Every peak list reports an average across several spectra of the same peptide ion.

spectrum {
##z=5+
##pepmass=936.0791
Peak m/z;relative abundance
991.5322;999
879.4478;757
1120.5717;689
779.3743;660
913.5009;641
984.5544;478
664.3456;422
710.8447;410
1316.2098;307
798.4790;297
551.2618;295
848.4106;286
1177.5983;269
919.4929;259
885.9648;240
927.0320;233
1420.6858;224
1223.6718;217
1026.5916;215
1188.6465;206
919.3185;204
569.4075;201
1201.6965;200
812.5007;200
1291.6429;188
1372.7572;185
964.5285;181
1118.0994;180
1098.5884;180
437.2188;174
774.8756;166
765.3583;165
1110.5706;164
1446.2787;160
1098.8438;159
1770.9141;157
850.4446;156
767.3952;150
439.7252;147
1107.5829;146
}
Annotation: 437.22 [b(4)], 551.26 [b(5) +N], 664.35 [b(6) +I], 779.37 [b(7) +D], 439.73 [b(8)^2 +V], 991.53 [b(9) +L], 1120.57 [b(10) +E], 1177.60 [b(11) +G], 1291.64 [b(12) +N], 1420.69 [b(13) +E], 710.84 [b(13)^2], 774.88 [b(14)^2 +Q], 848.41 [b(15)^2 +F]
Putative peptide: LGEHNIDVLEGNEQFINAAKIITHPNFN[Deamidated]GNTLDNDIMLIKLS (confidence 50%); or LGEHNIDVLEGNEQFINAAKIITHPNFNGN[Deamidated]TLDNDIMLIKLS (confidence 10%); or LGEHNIDVLEGNEQFIN[Deamidated]AAKIITHPNFNGNTLDNDIMLIKLS (confidence 10%); or LGEHNIDVLEGNEQFINAAKIITHPNFNGNTLDN[Deamidated]DIMLIKLS (confidence 10%); or anything else (confidence 20%)
The fragments leave the site open.

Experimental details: The sample was taken from Escherichia coli. Fragmentation used: HCD.